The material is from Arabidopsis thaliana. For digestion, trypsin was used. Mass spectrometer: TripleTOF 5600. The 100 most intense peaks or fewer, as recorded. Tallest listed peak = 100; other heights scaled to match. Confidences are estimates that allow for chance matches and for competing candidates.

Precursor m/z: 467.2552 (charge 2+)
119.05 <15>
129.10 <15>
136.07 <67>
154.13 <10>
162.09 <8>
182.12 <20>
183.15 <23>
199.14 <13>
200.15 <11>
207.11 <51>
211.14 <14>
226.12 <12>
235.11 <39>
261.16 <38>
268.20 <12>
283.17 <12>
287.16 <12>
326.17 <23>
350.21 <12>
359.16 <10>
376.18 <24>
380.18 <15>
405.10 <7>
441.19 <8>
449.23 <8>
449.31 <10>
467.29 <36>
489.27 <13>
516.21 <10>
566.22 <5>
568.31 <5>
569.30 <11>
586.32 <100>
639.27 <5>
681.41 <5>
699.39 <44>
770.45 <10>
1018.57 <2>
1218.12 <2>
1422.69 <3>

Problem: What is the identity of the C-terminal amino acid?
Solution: Residue: lysine (K).

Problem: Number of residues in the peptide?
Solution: 8 residues in total.

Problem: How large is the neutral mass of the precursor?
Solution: Taking the proton mass 1.00728 off the m/z and then multiplying by 2 gives 932.496 Da.

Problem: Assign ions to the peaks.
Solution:
y2 +NK 261.16
y3 +D 376.18
y4 +I 489.27
y5 +P 586.32
y6 +L 699.39
y6++ 350.21
y7 +A 770.45
b2 +YA 235.11
y1-H2O 129.10
y3-NH3 359.16
y5-H2O 568.31
y5-NH3 569.30
y6-H2O 681.41
a2 207.11
internal LP-CO 183.15
internal LP 211.14
imm Y 136.07

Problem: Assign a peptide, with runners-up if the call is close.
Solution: YALPIDNK (confidence 0.99)

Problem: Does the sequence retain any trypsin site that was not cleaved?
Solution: No missed cleavages.

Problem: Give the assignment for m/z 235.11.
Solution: The identity of the m/z 235.11 peak is b2: the first 2 residues (YA), charge 1+.